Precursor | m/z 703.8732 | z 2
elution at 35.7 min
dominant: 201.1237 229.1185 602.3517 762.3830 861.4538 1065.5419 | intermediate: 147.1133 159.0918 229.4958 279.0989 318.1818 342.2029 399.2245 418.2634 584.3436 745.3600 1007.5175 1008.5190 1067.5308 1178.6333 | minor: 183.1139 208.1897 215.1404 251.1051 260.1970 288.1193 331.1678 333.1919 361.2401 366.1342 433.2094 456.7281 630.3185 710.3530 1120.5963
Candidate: DLIGFVC(+57.02)PSGTLK
ID confidence: 0.99
Mods: carbamidomethylation on C7; Chemical formula: C63H103N15O19S; Calculated monoisotopic mass: 1405.7275 Da; Precursor mass error: +3.1 ppm; Precursor neutral mass: 1405.732 Da
Fragment matches:
- y1+, 147.11
- a2+, 201.12
- TL internal, 215.14
- b2+, 229.12
- y2+, 260.20
- IGF internal, 318.18
- b3+, 342.20
- b4+, 399.22
- y4+, 418.26
- y6-H2O+, 584.34
- y6+, 602.35
- y7-NH3+, 745.36
- y7+, 762.38
- y8+, 861.45
- y9+, 1008.52
- y10+, 1065.54
- y11+, 1178.63

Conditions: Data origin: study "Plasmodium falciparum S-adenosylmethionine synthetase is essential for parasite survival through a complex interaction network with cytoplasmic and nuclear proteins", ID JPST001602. Sample details: organism: Plasmodium falciparum; strain: NF54; extract: streptavidin pull-down of biotinylated proteins; method: nanoLC-MS/MS Orbitrap Exploris 480 DDA positive mode. Proteins were proteolysed with trypsin. Fragmented by HCD.